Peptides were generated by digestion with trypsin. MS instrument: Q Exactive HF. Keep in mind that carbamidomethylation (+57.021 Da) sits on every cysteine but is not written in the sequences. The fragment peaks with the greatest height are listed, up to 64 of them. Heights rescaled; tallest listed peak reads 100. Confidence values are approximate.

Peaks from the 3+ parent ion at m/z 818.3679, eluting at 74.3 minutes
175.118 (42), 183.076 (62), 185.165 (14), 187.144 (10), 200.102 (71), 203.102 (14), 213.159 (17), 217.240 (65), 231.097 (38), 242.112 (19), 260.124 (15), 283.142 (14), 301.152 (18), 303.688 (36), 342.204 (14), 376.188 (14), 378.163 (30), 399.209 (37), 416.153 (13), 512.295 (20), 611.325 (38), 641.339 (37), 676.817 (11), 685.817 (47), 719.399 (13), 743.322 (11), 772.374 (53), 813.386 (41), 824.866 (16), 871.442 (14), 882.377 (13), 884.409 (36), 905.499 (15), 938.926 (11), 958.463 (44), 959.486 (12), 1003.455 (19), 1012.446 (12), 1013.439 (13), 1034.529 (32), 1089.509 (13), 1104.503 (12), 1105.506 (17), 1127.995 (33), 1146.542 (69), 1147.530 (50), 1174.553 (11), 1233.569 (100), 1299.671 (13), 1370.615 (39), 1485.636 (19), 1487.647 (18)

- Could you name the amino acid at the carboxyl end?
  Arginine, written R.

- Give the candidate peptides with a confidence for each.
  AQTEFLDYN[Deamidated]HSGMSVMELSHR, 0.99

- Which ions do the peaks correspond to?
  m/z 1233.569: y(11)
m/z 200.102: b(2)
m/z 1146.542: y(10)
m/z 183.076: b(2)-NH3
m/z 772.374: y(6)
m/z 685.817: y(12) 2+
m/z 958.463: y(8)
m/z 175.118: y(1)
m/z 1370.615: y(12)
m/z 231.097: internal TE
m/z 399.209: y(3)
m/z 641.339: y(5)
m/z 378.163: internal TEF
m/z 512.295: y(4)
m/z 1485.636: y(13)
m/z 1003.455: y(17)-H2O 2+
m/z 301.152: b(3)
m/z 824.866: y(14) 2+
m/z 283.142: b(3)-H2O
m/z 376.188: internal FLD
m/z 871.442: y(7)
m/z 203.102: internal TE-CO
m/z 416.153: internal YN[Deamidated]H
m/z 1089.509: y(9)
m/z 882.377: y(15) 2+
m/z 1012.446: y(17) 2+
m/z 743.322: y(13) 2+
m/z 938.926: y(16) 2+
m/z 676.817: y(12)-H2O 2+

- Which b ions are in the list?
  b2 and b3.

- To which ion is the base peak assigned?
  The peak at m/z 1233.569 is assigned to y(11), which represents the last 11 residues (SGMSVMELSHR), charge 1+.